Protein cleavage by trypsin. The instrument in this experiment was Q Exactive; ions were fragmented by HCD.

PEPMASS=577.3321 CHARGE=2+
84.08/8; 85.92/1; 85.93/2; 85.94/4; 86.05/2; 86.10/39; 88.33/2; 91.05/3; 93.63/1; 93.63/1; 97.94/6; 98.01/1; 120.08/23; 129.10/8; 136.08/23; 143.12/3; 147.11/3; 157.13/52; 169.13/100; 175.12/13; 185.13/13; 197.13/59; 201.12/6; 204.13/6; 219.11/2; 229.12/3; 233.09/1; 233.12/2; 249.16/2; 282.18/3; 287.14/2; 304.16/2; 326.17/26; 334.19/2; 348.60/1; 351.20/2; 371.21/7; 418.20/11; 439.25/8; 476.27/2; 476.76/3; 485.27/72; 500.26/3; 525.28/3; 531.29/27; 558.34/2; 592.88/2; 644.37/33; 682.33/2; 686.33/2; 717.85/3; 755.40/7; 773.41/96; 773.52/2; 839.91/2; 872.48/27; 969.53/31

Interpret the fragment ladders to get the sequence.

Neutral precursor mass: 1152.650 Da, from m/z 577.3321 at charge 2+.

y ions read from the C-terminal end; the starting point is water plus a proton (19.018):
y1 175.12: +156.10 = R
y2 304.16: +129.04 = E
y3 418.20: +114.04 = N
y4 531.29: +113.09 = L/I
y5 644.37: +113.08 = L/I
y6 773.41: +129.04 = E
y7 872.48: +99.07 = V
y8 969.53: +97.05 = P
From the last y ion up to MH+: 184.13 = a gap that could be A + L/I

b ions in order from the N-terminus, measured from a proton (1.007):
b2 185.13: +184.12 = a gap that could be A + L/I
b3 282.18: +97.05 = P

Combined: <gap 184.12>PVELLNER. These steps give only the mass of each gap. Each L may be isoleucine.

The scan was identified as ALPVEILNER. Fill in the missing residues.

184.12 Da is AL, whose residues add up to 184.121.
The peptide's calculated mass is 1152.650 Da.

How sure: 0.99
Marked peaks: 86.10 (immonium L/I) | 157.13 (a2) | 169.13 (int PV-CO) | 175.12 (y1) | 185.13 (b2) | 197.13 (int PV) | 201.12 (int VE-CO) | 229.12 (int VE) | 282.18 (b3) | 287.14 (y2-NH3) | 304.16 (y2) | 326.17 (int PVE) | 418.20 (y3) | 439.25 (int LPVE) | 476.27 (y8-H2O^2+) | 476.76 (y8-NH3^2+) | 485.27 (y8^2+) | 531.29 (y4) | 644.37 (y5) | 755.40 (y6-H2O) | 773.41 (y6) | 872.48 (y7) | 969.53 (y8)